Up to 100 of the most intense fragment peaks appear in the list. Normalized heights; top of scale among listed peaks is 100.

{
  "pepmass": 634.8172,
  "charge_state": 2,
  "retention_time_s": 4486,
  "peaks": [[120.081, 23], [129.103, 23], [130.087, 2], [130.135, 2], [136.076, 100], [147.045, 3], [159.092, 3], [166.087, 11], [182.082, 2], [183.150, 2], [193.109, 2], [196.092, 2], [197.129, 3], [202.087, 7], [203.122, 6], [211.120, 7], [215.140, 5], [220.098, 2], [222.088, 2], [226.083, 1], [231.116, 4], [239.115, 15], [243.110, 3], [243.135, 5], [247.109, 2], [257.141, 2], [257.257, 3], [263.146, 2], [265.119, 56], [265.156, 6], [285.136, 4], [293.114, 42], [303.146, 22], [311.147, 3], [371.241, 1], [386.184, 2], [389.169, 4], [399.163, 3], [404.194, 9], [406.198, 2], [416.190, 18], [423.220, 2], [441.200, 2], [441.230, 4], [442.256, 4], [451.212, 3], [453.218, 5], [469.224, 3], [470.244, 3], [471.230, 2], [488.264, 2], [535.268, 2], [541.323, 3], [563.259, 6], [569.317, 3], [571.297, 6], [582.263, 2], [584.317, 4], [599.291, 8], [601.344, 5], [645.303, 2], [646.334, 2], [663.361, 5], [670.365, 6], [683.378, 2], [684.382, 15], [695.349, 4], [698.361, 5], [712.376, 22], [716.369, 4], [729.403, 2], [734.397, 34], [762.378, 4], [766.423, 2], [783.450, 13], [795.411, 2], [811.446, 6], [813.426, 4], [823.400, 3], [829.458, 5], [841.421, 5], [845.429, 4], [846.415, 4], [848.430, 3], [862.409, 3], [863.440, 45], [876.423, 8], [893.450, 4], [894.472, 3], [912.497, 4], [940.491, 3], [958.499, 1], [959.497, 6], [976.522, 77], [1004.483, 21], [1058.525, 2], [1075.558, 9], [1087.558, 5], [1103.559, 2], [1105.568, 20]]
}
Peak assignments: 166.087 [y1+ +F], 265.156 [y2+ +V], 663.361 [y5+ +RNQ], 734.397 [y6+ +A], 863.440 [y7+ +E], 976.522 [y8+ +I], 1105.568 [y9+ +E], 293.114 [b2+ +YE], 406.198 [b3+ +I], 762.378 [b6+ +EAR], 876.423 [b7+ +N], 1004.483 [b8+ +Q], 1103.559 [b9+ +V], 646.334 [y5-NH3+], 845.429 [y7-H2O+], 846.415 [y7-NH3+], 423.220 [y7-H2O++], 959.497 [y8-NH3+], 1087.558 [y9-H2O+], 265.119 [a2+], 848.430 [a7+], 1075.558 [a9+], 215.140 [internal EI-CO], 243.110 [internal NQ], 243.135 [internal EI], 471.230 [internal EARN], 120.081 [imm(F)], 136.076 [imm(Y)]
ID: YEIEARNQVF - 0.99
Error: +0.1 ppm
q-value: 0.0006
Protein match: Macrophage metalloelastase (MMP12, P39900)
Location: 336-345

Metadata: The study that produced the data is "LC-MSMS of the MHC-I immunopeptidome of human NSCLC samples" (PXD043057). The sample comes from Homo sapiens. Conditions of this sample: material: lung tumor tissue; clinical group: non-small cell lung carcinoma; extract: MHC class I immunoprecipitation (W6/32), eluted peptides. No digest: the peptides were measured without adding a protease. The experiment used orbitrap as its mass spectrometer.